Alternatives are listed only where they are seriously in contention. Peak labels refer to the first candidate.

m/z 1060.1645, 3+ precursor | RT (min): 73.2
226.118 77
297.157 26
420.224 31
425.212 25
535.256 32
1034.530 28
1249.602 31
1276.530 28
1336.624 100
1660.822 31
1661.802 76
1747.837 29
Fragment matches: 420.224: y(3) +WSK; 535.256: y(4) +D; 1034.530: y(8); 1249.602: y(10) +SQ; 1336.624: y(11) +S; 1660.822: y(14) +PNI; 1747.837: y(15) +S; 226.118: internal-PQ; 297.157: internal-PQA; 425.212: internal-PQAQ
Call: IEPQAQDDSQATFSPNISSQEEKIDWSK
P(correct): 0.90
Next best: none in contention
PTMs: none | Precursor mass error: -0.7 ppm | Matched intensity: 80% | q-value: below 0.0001 | Protein match: Methionyl-tRNA formyltransferase (fmt, Q8DVK4) | Observed mass: 3177.472 Da | Residues whose order the peaks leave open: I1-F13, P15-I17, S19-Q20, E21-I24, W26-K28

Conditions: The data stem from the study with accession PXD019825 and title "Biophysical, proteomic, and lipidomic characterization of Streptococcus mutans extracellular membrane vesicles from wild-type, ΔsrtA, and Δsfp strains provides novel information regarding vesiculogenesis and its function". The biological material was derived from Streptococcus mutans serotype C. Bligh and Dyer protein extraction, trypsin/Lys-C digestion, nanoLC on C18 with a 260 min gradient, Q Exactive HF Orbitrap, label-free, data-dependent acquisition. Recorded for this sample: material: cytoplasmic membrane; medium: Terleckyj defined medium; genotype: srtA deletion. Cleaved with trypsin. The instrument used was Q Exactive HF.